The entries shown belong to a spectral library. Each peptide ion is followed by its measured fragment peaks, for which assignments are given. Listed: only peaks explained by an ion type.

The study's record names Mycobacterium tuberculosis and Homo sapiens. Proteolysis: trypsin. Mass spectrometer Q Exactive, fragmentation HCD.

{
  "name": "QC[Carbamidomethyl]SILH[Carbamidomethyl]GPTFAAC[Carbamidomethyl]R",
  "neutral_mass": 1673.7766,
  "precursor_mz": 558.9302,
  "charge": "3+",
  "Mz": [101.071,110.071,120.080,133.043,175.118,272.068,389.684,406.185,477.221,537.248,552.927,593.790,624.290,693.848,796.367,822.389,879.410],
  "height": [27,27,100,26,66,26,28,31,46,53,79,46,36,61,45,30,71],
  "ion": ["a1","H immonium","F immonium","C(cam) immonium","y1","b2-NH3","b6-H2O 2+","y3","y4","y9 2+","parent-H2O 3+","y10 2+","y5","y12 2+","b6","y7","y8"]
}
Est. probability: 0.90

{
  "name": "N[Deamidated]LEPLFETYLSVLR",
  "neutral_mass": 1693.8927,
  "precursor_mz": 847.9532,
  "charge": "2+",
  "Mz": [102.055,120.081,136.076,175.119,183.149,201.123,209.092,211.144,227.103,229.118,233.165,249.123,261.159,277.118,288.203,358.160,358.212,387.270,455.213,474.302,487.255,568.298,587.387,669.377,750.451,851.497,962.532,980.541,1109.590,1127.608,1240.690,1337.746],
  "height": [9,20,8,18,62,100,4,45,4,47,8,5,4,8,8,10,10,5,7,19,9,4,17,15,26,50,6,55,4,71,21,69],
  "ion": ["E immonium","F immonium","Y immonium","y1","internal PL-CO","a2","internal EP-H2O","internal PL","internal EP","b2","internal LF-CO","internal FE-CO","internal LF","internal FE","y2","b3","internal PLF","y3","b4","y4","internal EPLF","b5","y5","y11 2+","y6","y7","y8-H2O","y8","y9-H2O","y9","y10","y11"]
}
Est. probability: 0.98